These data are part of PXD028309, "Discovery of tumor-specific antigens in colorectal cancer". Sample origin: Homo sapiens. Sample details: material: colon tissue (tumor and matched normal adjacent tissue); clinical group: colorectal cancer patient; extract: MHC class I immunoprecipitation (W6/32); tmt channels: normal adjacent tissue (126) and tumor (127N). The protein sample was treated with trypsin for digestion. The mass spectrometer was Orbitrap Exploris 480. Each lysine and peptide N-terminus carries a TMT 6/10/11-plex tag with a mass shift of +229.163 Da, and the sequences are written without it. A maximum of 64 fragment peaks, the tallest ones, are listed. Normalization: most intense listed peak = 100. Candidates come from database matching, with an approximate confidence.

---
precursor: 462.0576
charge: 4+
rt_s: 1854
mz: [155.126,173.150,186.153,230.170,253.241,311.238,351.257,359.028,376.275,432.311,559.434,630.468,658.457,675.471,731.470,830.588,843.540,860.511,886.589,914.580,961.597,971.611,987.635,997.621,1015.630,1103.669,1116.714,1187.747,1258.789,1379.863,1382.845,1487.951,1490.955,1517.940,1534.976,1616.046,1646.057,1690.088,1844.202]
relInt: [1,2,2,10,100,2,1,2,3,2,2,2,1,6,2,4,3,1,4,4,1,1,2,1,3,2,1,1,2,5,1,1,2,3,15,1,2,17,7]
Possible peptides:
1. KAAGGATPKK 90%
Modified residues: only the fixed ones
Formula: C72[13C]16H153N17[15N]4O20
Calculated monoisotopic mass: 1844.2019 Da
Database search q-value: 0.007
From protein: Histone H1.2 (H1-2, P16403)
Location: 140-149
Species: Homo sapiens
Measured neutral mass: 1844.201 Da
Residues whose order the peaks leave open: P8-K9
Fragment assignments: y1 at 376.275, y3 at 830.588, y7 at 1116.714, y8 at 1187.747, y9 at 1258.789, b2 at 658.457, b5 at 843.540, b6 at 914.580, b7 at 1015.630, b7-H2O at 997.621, a1 at 559.434, a2 at 630.468, a6 at 886.589, a7 at 987.635, cleaved tag at 230.170